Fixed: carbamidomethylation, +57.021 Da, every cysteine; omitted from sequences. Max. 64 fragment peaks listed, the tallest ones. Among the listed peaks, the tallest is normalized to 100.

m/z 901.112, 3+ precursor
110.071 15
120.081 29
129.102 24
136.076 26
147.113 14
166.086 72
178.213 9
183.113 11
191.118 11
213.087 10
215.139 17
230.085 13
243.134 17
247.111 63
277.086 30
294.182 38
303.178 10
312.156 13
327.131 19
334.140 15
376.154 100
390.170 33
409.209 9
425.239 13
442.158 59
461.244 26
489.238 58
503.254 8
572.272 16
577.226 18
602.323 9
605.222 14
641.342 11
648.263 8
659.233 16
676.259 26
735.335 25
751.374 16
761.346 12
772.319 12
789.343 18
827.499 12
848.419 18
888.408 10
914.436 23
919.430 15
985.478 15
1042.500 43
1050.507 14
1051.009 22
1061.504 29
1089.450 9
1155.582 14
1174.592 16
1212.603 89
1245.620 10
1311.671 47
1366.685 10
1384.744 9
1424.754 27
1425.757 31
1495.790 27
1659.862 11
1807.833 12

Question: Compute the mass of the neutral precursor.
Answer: The value is 2700.314 Da, the product of (m/z − 1.00728) and 3.

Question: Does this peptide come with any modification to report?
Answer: Yes, the peptide bears oxidation on M2.

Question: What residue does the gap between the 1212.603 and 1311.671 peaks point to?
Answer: The gap amounts to 99.068; the matching residue is valine (V) at residue mass 99.068.

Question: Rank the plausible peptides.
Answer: {"VM(ox)ELIPDNDYALVGIGHLYYDFK": 0.99}

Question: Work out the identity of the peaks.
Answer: {"imm. H": 110.071, "imm. F": 120.081, "y1-H2O": 129.102, "imm. Y": 136.076, "y1": 147.113, "b2-CH4SO": 183.113, "int. PD": 213.087, "int. EL-CO": 215.139, "int. EL": 243.134, "b2": 247.111, "int. M(ox)E": 277.086, "y2": 294.182, "b3-CH4SO": 312.156, "int. YY": 327.131, "b3": 376.154, "int. M(ox)EL": 390.170, "y3": 409.209, "b4-CH4SO": 425.239, "int. YYD": 442.158, "a4": 461.244, "b4": 489.238, "int. M(ox)ELI": 503.254, "y4": 572.272, "b5": 602.323, "int. PDNDY": 605.222, "int. PDNDYA": 676.259, "y5": 735.335, "y6": 848.419, "y7": 985.478, "y8": 1042.500, "y18(2+)": 1050.507, "y18(2+)+i": 1051.009, "y9": 1155.582, "y10": 1212.603, "y11": 1311.671, "y12": 1424.754, "y12+i": 1425.757, "y13": 1495.790}

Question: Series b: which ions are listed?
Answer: b2, b3, b4 and b5.

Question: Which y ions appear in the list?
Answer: y1, y2, y3, y4, y5, y6, y7, y8, y9, y10, y11, y12, y13 and y18.

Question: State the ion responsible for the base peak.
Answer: The signal at m/z 376.154 corresponds to b3, namely the first 3 residues (VME), charge 1+.

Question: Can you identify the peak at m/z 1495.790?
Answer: m/z 1495.790 is y13: the last 13 residues (ALVGIGHLYYDFK), charge 1+.